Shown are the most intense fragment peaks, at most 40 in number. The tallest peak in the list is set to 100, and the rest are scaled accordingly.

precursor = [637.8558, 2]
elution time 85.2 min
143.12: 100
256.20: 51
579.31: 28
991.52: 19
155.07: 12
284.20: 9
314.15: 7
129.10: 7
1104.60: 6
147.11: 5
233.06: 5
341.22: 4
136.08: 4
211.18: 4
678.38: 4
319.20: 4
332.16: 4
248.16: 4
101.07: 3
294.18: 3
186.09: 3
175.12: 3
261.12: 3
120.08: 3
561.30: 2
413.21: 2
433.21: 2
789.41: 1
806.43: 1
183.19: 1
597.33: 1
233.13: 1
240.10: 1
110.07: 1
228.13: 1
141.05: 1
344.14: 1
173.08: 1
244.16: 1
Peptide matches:
- (cam)-ILGQQVPYATK (prob. 90%)
Formula: C58H95N15O17
Theoretical neutral mass: 1273.7030 Da
Cleavages seen: 9 of 10
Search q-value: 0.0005
Organism: Homo sapiens
Observed mass: 1273.697 Da
Residues the ladder does not order: P7-Y8
Matched peaks: 101.07 imm(Q), 129.10 y1-H2O, 136.08 imm(Y), 143.12 a1, 147.11 y1, 186.09 int GQ, 228.13 int QV, 233.13 int PY-CO, 248.16 y2, 256.20 a2, 261.12 int PY, 284.20 b2, 314.15 int GQQ, 319.20 y3, 332.16 int PYA, 341.22 b3, 413.21 int GQQV, 433.21 int PYAT, 561.30 y5-H2O, 579.31 y5, 597.33 b5, 678.38 y6, 789.41 y7-NH3, 806.43 y7, 991.52 y9, 1104.60 y10

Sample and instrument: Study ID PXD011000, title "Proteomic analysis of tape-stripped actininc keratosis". Source organism: Homo sapiens. The sample: material: tape-stripped skin stratum corneum; clinical group: actinic keratosis. Peptides were generated by digestion with trypsin. Mass spectrometer: Q Exactive. Fragmentation method: HCD.